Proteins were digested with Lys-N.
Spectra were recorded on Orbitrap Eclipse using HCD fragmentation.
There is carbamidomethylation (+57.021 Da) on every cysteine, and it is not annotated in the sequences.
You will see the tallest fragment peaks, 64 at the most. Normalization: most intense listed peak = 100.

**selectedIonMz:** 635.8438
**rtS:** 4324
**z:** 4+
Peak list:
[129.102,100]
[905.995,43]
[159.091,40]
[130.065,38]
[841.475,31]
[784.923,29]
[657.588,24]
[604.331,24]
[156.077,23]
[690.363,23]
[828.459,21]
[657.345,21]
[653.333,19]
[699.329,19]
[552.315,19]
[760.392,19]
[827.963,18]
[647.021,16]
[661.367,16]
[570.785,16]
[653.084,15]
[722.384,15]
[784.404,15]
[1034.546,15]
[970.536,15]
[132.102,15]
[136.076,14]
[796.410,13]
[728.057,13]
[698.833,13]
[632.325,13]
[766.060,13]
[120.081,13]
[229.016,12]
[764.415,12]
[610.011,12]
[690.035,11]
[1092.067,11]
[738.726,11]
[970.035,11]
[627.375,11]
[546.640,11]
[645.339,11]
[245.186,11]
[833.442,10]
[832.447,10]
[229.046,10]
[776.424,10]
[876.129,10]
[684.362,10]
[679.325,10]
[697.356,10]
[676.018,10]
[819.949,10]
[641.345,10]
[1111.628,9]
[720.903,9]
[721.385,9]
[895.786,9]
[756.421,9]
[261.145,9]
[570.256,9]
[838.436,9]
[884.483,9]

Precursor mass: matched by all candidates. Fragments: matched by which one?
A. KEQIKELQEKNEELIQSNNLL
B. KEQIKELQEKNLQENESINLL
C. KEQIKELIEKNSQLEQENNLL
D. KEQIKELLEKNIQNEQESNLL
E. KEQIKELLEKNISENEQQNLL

C

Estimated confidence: 99%
Peak labels:
132.102,y1
245.186,y2
627.375,b5
756.421,b6
1111.628,b9
720.903,b12++
784.923,b13++
841.475,b14++
905.995,b15++
604.331,b15+++
970.035,b16++
647.021,b16+++
1034.546,b17++
690.035,b17+++
728.057,b18+++
766.060,b19+++
776.424,b13-NH3++
690.363,b17+++ isotope
970.536,b16++ isotope